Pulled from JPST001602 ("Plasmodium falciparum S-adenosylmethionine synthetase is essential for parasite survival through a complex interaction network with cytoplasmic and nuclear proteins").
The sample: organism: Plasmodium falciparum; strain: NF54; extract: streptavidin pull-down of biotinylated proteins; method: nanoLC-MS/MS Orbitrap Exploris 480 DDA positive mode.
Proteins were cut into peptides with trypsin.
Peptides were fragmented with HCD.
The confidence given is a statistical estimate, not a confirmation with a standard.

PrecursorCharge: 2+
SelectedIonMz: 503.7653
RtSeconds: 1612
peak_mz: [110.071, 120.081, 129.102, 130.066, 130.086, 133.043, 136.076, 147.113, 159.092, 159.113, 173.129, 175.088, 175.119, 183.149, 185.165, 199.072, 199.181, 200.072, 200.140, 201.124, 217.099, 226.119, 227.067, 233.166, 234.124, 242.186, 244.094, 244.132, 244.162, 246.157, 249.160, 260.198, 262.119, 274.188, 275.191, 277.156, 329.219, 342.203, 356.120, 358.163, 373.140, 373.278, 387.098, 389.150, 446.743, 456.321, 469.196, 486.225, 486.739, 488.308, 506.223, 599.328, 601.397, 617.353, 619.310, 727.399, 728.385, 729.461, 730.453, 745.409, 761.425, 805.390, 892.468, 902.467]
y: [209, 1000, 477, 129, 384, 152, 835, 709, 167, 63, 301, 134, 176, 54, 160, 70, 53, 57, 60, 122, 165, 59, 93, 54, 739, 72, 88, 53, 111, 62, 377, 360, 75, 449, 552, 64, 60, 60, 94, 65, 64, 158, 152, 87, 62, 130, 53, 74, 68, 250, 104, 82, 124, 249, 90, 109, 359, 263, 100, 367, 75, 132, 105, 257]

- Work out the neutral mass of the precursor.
  Using (m/z − 1.00728) × 2, the mass is 1005.516 Da.

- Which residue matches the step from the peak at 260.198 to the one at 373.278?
  The gap equals 113.080 and corresponds to leucine or isoleucine (L/I), which has a residue mass of 113.084.

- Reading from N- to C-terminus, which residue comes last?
  That is lysine (K).

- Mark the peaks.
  {"y1": 147.113, "y2": 260.198, "y3": 373.278, "y4": 488.308, "y5": 617.353, "y6": 745.409, "y7^2": 446.743, "b2": 262.119, "y1-H2O": 129.102, "y1-NH3": 130.086, "y2-H2O": 242.186, "y6-H2O": 727.399, "y6-NH3": 728.385, "a2": 234.124, "int. DLL": 342.203, "int. EDL": 358.163, "imm. F": 120.081}

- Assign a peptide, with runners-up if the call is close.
  NFQEDLLK [secure]